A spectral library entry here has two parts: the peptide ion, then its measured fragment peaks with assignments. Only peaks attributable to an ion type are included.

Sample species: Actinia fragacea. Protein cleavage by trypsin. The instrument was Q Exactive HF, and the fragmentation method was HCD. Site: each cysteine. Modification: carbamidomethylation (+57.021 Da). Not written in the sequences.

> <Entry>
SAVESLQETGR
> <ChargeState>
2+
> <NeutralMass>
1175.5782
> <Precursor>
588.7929
m/z (Th),Abund,assignment
131.081,32,a2+
159.076,55,b2+
175.119,18,y1+
258.144,33,b3+
333.189,48,y3+
445.200,24,y4-NH3+
462.230,22,y4+
573.257,15,y5-NH3+
703.368,52,y6+
790.402,100,y7+
901.432,16,y8-H2O+
919.442,95,y8+
1018.512,20,y9+
Confidence: secure